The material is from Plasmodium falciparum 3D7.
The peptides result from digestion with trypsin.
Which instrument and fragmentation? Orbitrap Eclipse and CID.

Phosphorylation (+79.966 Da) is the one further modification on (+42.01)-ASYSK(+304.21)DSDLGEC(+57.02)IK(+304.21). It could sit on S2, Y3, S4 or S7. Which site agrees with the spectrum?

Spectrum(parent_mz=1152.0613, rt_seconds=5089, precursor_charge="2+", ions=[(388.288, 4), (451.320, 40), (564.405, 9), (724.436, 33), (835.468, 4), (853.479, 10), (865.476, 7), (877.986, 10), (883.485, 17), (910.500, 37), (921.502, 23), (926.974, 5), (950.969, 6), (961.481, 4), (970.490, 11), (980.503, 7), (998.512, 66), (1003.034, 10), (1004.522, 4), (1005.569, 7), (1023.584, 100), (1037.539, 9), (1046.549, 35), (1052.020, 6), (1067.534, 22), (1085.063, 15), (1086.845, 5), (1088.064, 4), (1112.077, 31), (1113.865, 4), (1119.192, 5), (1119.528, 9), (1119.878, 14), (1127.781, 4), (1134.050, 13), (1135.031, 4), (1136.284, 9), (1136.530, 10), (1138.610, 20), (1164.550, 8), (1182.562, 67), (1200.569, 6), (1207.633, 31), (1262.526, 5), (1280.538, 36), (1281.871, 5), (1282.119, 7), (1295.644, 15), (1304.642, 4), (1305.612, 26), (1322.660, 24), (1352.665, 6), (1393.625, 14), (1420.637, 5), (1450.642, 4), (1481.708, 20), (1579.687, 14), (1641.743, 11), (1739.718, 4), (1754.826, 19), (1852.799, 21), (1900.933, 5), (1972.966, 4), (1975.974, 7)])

The site of modification is S7; the peptide is (+42.01)-ASYSK(+304.21)DS(+79.97)DLGEC(+57.02)IK(+304.21). The evidence from b5 at 883.485, b6 at 998.512 and y8 at 1305.612 fits S7 and not S4. Modification at S7 explains b5 at 883.485, b6 at 998.512 and y8 at 1305.612; modification at Y3 does not. The modification must be on S7, not on S2, to fit b5 at 883.485, b6 at 998.512 and y8 at 1305.612.

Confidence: 99%
Fragment annotation: 451.320 (y1), 564.405 (y2), 724.436 (y3), 835.468 (y4-H2O), 853.479 (y4), 865.476 (b5-H2O), 877.986 (y10-H3PO4++), 883.485 (b5), 910.500 (y5), 921.502 (y11-H3PO4++), 926.974 (y10++), 961.481 (y11-H2O++), 970.490 (y11++), 980.503 (b6-H2O), 998.512 (b6), 1003.034 (y12-H3PO4++), 1005.569 (y6-H2O), 1023.584 (y6), 1046.549 (y13-H3PO4++), 1052.020 (y12++), 1067.534 (b7-H3PO4), 1138.610 (y7), 1182.562 (b8-H3PO4), 1207.633 (y8-H3PO4), 1262.526 (b8-H2O), 1280.538 (b8), 1295.644 (b9-H3PO4), 1305.612 (y8), 1322.660 (y9-H3PO4), 1352.665 (b10-H3PO4), 1393.625 (b9), 1420.637 (y9), 1450.642 (b10), 1481.708 (b11-H3PO4), 1579.687 (b11), 1641.743 (b12-H3PO4), 1739.718 (b12), 1754.826 (b13-H3PO4), 1852.799 (b13)